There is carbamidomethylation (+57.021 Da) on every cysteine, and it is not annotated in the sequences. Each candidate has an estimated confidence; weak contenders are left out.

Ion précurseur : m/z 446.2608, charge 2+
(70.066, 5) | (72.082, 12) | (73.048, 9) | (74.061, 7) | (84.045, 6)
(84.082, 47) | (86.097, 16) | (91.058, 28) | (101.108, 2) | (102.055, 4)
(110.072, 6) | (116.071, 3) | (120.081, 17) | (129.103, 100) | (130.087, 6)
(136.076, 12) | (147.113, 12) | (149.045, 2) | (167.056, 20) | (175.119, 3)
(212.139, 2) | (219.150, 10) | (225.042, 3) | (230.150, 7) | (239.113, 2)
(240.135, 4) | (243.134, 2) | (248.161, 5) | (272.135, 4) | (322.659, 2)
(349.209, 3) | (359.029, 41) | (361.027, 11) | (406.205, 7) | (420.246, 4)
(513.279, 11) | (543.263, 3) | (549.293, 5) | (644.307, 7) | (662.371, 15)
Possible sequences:
* TKLEATTK | almost certain
Modifications: none
Monoisotopic mass: 890.5073 Da
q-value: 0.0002
Neutral mass: 890.507 Da
Order not shown by the fragments: T1-K2
Matched peaks:
* 129.103 = y1-H2O
* 84.082 = imm K-NH3
* 86.097 = imm L/I
* 662.371 = y6
* 147.113 = y1
* 74.061 = a1
* 230.150 = b2
* 130.087 = y1-NH3
* 84.045 = imm E-H2O
* 248.161 = y2
* 549.293 = y5
* 102.055 = imm E
* 420.246 = y4
* 349.209 = y3
* 212.139 = b2-H2O
* 101.108 = imm K

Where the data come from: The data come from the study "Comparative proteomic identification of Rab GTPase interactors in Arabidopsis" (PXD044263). The sample was prepared from Arabidopsis thaliana. The peptides come from proteins digested with trypsin. Data were collected on Q Exactive.